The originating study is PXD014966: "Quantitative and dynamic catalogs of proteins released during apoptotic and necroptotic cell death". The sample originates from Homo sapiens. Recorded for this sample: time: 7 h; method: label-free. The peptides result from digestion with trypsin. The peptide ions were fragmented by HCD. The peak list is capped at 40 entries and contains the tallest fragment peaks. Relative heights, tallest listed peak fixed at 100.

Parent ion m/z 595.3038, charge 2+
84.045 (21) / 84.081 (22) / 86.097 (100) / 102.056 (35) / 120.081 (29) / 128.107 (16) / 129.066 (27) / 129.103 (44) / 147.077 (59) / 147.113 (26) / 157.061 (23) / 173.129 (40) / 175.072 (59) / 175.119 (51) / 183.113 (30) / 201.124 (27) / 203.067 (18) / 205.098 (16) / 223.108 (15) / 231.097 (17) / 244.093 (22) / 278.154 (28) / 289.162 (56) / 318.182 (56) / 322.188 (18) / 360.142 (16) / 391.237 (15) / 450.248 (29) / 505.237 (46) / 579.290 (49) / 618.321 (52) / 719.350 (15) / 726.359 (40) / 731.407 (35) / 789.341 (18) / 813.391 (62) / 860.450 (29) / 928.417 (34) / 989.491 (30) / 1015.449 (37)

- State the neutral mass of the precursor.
  By the relation M = (m/z − 1.00728) × 2, M is 1188.593 Da.

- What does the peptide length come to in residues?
  It contains 10 residues.

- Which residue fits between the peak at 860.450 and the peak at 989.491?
  The spacing comes out at 129.041. That corresponds to glutamate (E), residue mass 129.043.

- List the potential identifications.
  VTEELLTDNR
Confidence in the match: 90%

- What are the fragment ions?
  y1 = 175.119, y2 = 289.162, y4 = 505.237, y5 = 618.321, y6 = 731.407, y7 = 860.450, y8 = 989.491, b2 = 201.124, b2-H2O = 183.113, a2 = 173.129, TEE internal = 360.142, imm(E-H2O) = 84.045, imm(L/I) = 86.097, imm(E) = 102.056
Another precursor seems to contribute: SSSDSFEQFR (2+), giving b2 = 175.072, y2 = 322.188, y3 = 450.248, y4 = 579.290, y5 = 726.359, y6 = 813.391, y7 = 928.417, y8 = 1015.449